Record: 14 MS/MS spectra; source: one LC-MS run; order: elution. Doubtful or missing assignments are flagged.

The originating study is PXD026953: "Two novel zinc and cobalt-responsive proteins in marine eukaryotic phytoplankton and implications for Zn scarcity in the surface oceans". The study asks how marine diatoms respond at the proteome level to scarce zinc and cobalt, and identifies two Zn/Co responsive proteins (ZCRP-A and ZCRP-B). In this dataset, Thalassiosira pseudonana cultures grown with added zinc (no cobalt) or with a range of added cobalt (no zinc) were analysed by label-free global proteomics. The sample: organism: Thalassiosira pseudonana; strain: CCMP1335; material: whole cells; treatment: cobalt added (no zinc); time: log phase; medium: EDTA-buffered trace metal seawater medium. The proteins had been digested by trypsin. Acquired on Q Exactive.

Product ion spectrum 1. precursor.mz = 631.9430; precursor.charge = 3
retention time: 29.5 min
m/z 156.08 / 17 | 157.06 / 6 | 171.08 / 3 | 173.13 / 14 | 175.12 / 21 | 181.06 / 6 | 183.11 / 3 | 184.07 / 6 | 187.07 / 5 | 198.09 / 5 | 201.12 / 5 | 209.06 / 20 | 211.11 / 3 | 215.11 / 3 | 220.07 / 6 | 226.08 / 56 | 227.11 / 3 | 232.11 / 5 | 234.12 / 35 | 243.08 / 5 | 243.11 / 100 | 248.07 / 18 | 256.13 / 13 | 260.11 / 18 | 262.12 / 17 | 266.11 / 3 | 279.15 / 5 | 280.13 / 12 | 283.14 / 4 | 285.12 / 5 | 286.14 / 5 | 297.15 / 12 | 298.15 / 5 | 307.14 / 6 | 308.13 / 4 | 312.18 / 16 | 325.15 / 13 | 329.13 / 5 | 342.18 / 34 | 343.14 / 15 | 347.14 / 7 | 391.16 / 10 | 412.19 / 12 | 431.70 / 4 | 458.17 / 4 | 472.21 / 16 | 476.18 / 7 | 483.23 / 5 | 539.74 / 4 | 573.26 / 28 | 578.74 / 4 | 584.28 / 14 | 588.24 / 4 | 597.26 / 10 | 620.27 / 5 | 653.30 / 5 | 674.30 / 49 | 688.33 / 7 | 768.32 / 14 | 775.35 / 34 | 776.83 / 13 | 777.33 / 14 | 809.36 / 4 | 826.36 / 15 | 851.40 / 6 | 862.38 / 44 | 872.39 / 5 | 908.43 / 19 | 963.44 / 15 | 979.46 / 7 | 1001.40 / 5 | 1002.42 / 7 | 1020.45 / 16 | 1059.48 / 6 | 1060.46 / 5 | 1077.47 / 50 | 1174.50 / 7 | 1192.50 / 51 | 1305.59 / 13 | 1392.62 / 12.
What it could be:
- NQVC[Carbamidomethyl]SIDGGTSTTTC[Carbamidomethyl]HR (confidence 99%)
Molecular formula: C72H120N26O30S2 | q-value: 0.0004
Assigned peaks:
- 173.13: internal-SI-28
- 175.12: y1
- 183.11: internal-SI-18
- 201.12: internal-SI
- 215.11: a2
- 220.07: internal-C[Carbamidomethyl]S-28
- 226.08: b2-17
- 232.11: internal-VC[Carbamidomethyl]-28
- 243.11: b2
- 248.07: internal-C[Carbamidomethyl]S
- 260.11: internal-VC[Carbamidomethyl]
- 286.14: internal-IDG
- 312.18: y2
- 325.15: b3-17
- 329.13: internal-VC[Carbamidomethyl]S-18
- 342.18: b3
- 347.14: internal-VC[Carbamidomethyl]S
- 431.70: y7^2
- 472.21: y3
- 476.18: internal-C[Carbamidomethyl]SID
- 573.26: y4
- 588.24: y11-17^2
- 653.30: y12^2
- 674.30: y5
- 768.32: y14-17^2
- 775.35: y6
- 776.83: y14^2
- 777.33: y14^2 iso1
- 826.36: y15^2
- 862.38: y7
- 963.44: y8
- 1020.45: y9
- 1077.47: y10
- 1174.50: y11-18
- 1192.50: y11
- 1305.59: y12
- 1392.62: y13

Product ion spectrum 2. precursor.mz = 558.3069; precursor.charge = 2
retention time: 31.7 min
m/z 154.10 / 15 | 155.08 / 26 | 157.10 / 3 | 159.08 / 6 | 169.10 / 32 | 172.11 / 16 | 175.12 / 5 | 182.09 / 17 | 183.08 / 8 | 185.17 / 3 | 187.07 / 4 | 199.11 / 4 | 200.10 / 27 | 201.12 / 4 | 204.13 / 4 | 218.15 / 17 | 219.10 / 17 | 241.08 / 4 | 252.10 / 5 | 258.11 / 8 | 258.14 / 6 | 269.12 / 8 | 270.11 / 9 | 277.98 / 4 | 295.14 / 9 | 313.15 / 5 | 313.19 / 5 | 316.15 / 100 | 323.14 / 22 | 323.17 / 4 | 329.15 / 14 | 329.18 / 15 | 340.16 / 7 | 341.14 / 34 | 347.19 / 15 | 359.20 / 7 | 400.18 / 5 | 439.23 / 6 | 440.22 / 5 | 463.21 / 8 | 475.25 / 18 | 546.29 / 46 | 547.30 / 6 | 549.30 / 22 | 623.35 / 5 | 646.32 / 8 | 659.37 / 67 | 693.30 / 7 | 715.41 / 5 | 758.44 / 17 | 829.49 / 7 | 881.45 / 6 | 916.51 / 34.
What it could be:
- QASAVIAQEAK (confidence 99%)
Molecular formula: C47H82N14O17 | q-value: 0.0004
Assigned peaks:
- 159.08: internal-AS
- 172.11: a2
- 182.09: b2-18
- 183.08: b2-17
- 200.10: b2
- 201.12: y2-17
- 218.15: y2
- 258.11: internal-QE
- 258.14: internal-SAV
- 269.12: b3-18
- 270.11: b3-17
- 313.19: internal-IAQ
- 329.15: internal-AQE
- 329.18: y3-18
- 340.16: b4-18
- 341.14: b4-17
- 347.19: y3
- 400.18: internal-AQEA
- 439.23: b5-18
- 440.22: b5-17
- 475.25: y4
- 546.29: y5
- 549.30: precursor-18^2
- 623.35: b7-18
- 659.37: y6
- 758.44: y7
- 829.49: y8
- 881.45: b9-17
- 916.51: y9

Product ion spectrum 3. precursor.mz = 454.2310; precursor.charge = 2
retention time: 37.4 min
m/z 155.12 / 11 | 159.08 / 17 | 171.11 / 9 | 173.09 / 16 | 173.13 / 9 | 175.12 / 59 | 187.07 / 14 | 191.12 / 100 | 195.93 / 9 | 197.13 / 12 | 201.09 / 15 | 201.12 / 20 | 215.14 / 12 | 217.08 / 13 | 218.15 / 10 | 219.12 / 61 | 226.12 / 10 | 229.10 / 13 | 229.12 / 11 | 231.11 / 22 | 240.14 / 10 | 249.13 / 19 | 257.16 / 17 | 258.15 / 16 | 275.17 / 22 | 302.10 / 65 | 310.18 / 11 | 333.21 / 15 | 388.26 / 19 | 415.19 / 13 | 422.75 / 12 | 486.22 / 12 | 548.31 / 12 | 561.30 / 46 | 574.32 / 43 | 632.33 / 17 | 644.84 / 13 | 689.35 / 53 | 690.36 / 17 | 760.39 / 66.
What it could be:
- FADADLQK (confidence 99%)
Molecular formula: C40H62N10O14 | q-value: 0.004
Assigned peaks:
- 159.08: internal-AD-28
- 187.07: internal-AD
- 191.12: a2
- 201.12: internal-DL-28
- 219.12: b2
- 229.12: internal-DL
- 257.16: y2-18
- 258.15: y2-17
- 275.17: y2
- 302.10: internal-DAD
- 388.26: y3
- 415.19: internal-DADL
- 574.32: y5
- 689.35: y6
- 760.39: y7

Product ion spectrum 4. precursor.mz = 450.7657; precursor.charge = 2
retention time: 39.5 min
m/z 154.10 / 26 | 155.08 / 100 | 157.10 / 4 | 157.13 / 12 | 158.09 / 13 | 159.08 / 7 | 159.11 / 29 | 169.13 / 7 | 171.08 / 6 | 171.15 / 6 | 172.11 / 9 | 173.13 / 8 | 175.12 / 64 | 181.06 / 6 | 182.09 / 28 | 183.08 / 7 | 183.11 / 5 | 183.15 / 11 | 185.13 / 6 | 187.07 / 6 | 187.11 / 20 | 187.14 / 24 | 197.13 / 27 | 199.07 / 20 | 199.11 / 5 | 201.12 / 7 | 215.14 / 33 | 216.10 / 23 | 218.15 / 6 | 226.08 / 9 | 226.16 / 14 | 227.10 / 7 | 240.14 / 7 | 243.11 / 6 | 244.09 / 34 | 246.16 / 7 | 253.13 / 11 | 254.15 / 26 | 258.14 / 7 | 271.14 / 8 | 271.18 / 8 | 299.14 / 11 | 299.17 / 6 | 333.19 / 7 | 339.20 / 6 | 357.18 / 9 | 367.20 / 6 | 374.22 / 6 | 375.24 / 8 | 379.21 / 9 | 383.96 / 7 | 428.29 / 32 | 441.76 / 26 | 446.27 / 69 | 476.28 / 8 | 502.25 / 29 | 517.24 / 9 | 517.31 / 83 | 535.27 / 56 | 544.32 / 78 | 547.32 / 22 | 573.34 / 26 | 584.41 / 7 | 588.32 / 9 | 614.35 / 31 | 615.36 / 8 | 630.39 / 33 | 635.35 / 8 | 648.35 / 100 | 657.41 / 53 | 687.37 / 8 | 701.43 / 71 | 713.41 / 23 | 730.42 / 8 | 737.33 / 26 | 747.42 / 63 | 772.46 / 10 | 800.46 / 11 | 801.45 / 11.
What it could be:
- QAALAGTIR (confidence 99%)
Molecular formula: C38H69N13O12 | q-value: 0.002
Assigned peaks:
- 158.09: y1-17
- 172.11: a2
- 175.12: y1
- 182.09: b2-18
- 183.08: b2-17
- 253.13: b3-18
- 271.14: b3
- 271.18: y2-17
- 367.20: b4-17
- 441.76: precursor-18^2
- 446.27: y4
- 517.31: y5
- 630.39: y6
- 701.43: y7
- 772.46: y8
Looks chimeric with: GPVIC[Carbamidomethyl]TVR [z=2] - b2 155.08, b3 254.15, y3 375.24, y4 535.27, y5 648.35, y6 747.42

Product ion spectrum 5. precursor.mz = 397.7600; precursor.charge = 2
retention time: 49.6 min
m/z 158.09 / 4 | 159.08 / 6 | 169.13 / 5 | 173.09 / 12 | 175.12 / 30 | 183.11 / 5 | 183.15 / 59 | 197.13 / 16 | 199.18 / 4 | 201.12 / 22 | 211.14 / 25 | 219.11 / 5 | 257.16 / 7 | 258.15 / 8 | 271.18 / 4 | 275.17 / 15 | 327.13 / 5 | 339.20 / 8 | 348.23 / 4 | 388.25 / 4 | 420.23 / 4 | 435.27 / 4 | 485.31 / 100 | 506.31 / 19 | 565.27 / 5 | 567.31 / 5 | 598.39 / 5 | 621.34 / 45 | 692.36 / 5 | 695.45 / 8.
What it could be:
- VPIPLQK (confidence 99%)
Molecular formula: C38H67N9O9 | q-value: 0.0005
Assigned peaks:
- 169.13: a2
- 197.13: b2
- 257.16: y2-18
- 258.15: y2-17
- 275.17: y2
- 339.20: internal-PLQ
- 348.23: y6^2
- 388.25: y3
- 485.31: y4
- 598.39: y5
- 695.45: y6

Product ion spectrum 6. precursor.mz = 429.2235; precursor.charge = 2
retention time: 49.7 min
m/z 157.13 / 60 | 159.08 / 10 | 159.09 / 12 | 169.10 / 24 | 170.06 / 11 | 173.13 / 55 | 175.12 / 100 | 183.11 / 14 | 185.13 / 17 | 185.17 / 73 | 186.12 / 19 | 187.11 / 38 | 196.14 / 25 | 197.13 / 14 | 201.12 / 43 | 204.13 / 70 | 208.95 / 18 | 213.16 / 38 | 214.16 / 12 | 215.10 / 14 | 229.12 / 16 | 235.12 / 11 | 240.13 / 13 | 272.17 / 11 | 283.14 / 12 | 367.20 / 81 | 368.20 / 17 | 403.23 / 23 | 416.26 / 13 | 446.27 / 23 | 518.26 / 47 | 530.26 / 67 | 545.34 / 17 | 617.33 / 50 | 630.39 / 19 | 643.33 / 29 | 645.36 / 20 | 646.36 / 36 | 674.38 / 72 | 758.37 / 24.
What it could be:
- VDLYYGK (confidence 98%)
Molecular formula: C41H60N8O12 | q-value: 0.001
Assigned peaks:
- 186.12: y2-18
- 187.11: a2
- 204.13: y2
- 215.10: b2
- 367.20: y3
- 530.26: y4
- 758.37: y6

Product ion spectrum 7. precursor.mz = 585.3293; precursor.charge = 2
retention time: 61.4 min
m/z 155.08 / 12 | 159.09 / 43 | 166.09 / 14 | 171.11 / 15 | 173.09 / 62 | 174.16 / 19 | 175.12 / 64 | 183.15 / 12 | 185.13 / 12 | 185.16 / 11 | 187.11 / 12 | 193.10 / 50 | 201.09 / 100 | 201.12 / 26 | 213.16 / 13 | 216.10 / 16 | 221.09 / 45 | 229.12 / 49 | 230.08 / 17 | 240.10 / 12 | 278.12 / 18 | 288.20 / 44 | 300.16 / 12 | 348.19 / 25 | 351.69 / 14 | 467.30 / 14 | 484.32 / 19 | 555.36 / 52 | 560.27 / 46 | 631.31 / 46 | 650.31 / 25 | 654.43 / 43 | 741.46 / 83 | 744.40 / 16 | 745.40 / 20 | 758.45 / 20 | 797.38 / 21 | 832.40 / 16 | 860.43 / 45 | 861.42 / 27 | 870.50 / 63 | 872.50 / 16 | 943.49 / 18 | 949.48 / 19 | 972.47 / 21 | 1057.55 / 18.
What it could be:
- AEVESVAPVLR (confidence 99%)
Molecular formula: C51H88N14O17 | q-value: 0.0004
Assigned peaks:
- 171.11: internal-VA
- 173.09: a2
- 175.12: y1
- 185.16: internal-VL-28
- 187.11: internal-SV
- 201.09: b2
- 201.12: internal-EV-28
- 213.16: internal-VL
- 229.12: internal-EV
- 288.20: y2
- 300.16: b3
- 467.30: y4-17
- 484.32: y4
- 555.36: y5
- 654.43: y6
- 741.46: y7
- 870.50: y8

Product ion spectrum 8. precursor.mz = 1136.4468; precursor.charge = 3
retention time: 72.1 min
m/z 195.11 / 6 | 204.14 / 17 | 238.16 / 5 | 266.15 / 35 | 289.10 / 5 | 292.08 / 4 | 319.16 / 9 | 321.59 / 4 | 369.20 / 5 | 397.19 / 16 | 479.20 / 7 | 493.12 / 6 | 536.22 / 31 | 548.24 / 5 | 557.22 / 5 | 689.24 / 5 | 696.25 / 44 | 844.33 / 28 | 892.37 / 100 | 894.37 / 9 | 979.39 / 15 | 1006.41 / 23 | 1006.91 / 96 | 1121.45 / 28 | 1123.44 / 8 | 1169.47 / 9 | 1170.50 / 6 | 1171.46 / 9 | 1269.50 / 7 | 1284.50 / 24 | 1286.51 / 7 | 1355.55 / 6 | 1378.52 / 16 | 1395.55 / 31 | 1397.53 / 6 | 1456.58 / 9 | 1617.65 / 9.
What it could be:
- IATDM[Oxidation]MEGNC[Carbamidomethyl]QQPPAMC[Carbamidomethyl]TADYNPVC[Carbamidomethyl]GC[Carbamidomethyl]DGK (confidence 75%)
- IATDMM[Oxidation]EGNC[Carbamidomethyl]QQPPAMC[Carbamidomethyl]TADYNPVC[Carbamidomethyl]GC[Carbamidomethyl]DGK (confidence 15%)
Assigned peaks for the first candidate:
- 195.11: internal-PP
- 204.14: y2
- 266.15: internal-PPA
- 289.10: internal-C[Carbamidomethyl]Q
- 292.08: internal-MC[Carbamidomethyl]
- 319.16: y3
- 397.19: internal-PPAM
- 479.20: y4
- 493.12: internal-C[Carbamidomethyl]GC[Carbamidomethyl]D
- 536.22: y5
- 548.24: b5
- 557.22: internal-PPAMC[Carbamidomethyl]
- 689.24: internal-PVC[Carbamidomethyl]GC[Carbamidomethyl]D
- 696.25: y6
- 892.37: y8
- 979.39: b9
- 1006.41: y9
- 1006.91: y18^2
- 1169.47: y10
- 1284.50: y11
- 1355.55: y12
- 1378.52: b12-17
- 1395.55: b12
- 1456.58: y13

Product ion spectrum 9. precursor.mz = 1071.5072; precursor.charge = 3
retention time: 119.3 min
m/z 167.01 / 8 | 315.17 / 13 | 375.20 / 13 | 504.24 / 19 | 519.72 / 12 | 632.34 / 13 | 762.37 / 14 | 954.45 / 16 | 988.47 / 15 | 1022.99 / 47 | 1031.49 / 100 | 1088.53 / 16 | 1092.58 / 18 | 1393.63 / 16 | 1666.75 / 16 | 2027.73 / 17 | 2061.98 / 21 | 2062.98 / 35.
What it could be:
- GGVTGYDM[Oxidation]AVALPGLQSGEEGDAELFKENNK (confidence 90%)
Molecular formula: C137H214N36O51S | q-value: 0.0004
Assigned peaks:
- 315.17: b4
- 375.20: y3
- 504.24: y4
- 632.34: y5
- 762.37: y6-17
- 954.45: y17^2
- 1022.99: y19-17^2
- 1031.49: y19^2
- 1092.58: y9
- 1666.75: y15
- 2061.98: y19
- 2062.98: y19 iso1

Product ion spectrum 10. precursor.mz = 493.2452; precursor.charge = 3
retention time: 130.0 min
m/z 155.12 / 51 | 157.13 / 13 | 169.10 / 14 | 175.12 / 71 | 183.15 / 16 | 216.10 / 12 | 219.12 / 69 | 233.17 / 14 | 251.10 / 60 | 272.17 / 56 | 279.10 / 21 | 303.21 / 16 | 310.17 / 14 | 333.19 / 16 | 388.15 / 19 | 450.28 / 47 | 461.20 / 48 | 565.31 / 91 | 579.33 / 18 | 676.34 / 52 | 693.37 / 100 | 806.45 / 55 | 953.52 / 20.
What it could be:
- M[Oxidation]VDYFLQDFKR (confidence 99%)
Molecular formula: C68H100N16O19S | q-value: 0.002
Assigned peaks:
- 175.12: y1
- 219.12: a2
- 251.10: internal-DY-28
- 279.10: internal-DY
- 303.21: y2
- 450.28: y3
- 461.20: b4-64
- 565.31: y4
- 676.34: y5-17
- 693.37: y5
- 806.45: y6
- 953.52: y7

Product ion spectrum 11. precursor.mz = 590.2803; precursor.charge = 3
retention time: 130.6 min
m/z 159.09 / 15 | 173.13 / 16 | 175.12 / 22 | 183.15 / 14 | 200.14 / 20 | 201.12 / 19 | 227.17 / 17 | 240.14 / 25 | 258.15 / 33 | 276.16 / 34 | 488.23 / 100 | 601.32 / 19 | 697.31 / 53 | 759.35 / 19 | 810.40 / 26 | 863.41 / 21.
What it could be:
- SGKLEDEFDFLPDEK (confidence 90%)
Molecular formula: C79H117N17O29 | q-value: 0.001
Assigned peaks:
- 258.15: b5^2
- 276.16: y2
- 488.23: y4
- 601.32: y5
- 759.35: b7
- 863.41: y7

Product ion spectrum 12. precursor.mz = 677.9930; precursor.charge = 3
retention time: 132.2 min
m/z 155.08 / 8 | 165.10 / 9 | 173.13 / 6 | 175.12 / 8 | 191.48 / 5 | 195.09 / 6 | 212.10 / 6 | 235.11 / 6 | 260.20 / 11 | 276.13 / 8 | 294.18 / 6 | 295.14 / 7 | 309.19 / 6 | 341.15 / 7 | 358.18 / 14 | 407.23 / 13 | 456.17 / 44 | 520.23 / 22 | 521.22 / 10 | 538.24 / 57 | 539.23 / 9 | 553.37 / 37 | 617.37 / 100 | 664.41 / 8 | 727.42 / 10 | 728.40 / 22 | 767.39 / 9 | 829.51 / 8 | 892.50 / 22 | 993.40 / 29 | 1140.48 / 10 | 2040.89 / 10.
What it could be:
- GHGQGTPGGEDFFQPLM[Oxidation]LK (confidence 90%)
Molecular formula: C90H134N24O28S | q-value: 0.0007
Assigned peaks:
- 155.08: internal-PG
- 195.09: b2
- 212.10: internal-PGG
- 260.20: y2
- 276.13: internal-FQ
- 295.14: internal-FF
- 309.19: y5^2
- 341.15: internal-PGGE
- 358.18: internal-PLM[Oxidation]
- 407.23: y3
- 456.17: internal-PGGED
- 520.23: b6-18
- 521.22: b6-17
- 538.24: b6
- 553.37: y5-64
- 617.37: y5
- 728.40: y6-17
- 892.50: y7
- 993.40: b11
- 1140.48: b12

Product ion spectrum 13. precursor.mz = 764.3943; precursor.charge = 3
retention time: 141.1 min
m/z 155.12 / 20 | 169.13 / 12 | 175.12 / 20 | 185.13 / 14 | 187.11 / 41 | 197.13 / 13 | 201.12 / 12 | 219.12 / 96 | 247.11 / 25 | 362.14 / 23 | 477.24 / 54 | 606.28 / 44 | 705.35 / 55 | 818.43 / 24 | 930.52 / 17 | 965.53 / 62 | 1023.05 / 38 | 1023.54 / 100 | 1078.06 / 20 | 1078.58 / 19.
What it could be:
- M[Oxidation]VDALEERPVVAFIVEGSSAR (confidence 90%)
Molecular formula: C99H163N27O33S | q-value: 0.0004
Assigned peaks:
- 169.13: internal-PV-28
- 175.12: y1
- 185.13: internal-AL
- 197.13: internal-PV
- 219.12: a2
- 247.11: b2
- 362.14: b3
- 477.24: y5
- 606.28: y6
- 705.35: y7
- 818.43: y8
- 965.53: y18^2
- 1023.05: y19^2

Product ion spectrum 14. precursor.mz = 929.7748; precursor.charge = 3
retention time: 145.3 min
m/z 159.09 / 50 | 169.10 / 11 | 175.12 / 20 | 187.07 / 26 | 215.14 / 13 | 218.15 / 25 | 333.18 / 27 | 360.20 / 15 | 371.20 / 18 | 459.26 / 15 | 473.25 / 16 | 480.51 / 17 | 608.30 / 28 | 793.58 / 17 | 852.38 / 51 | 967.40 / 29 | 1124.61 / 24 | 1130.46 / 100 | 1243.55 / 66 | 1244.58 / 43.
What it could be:
- GEAWLFLGVANSDALLYDDEFQDAK (confidence 90%)
Molecular formula: C127H183N29O42 | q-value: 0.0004
Assigned peaks:
- 159.09: imm W
- 187.07: b2
- 218.15: y2
- 333.18: y3
- 608.30: y5
- 852.38: y7
- 967.40: y8
- 1130.46: y9
- 1243.55: y10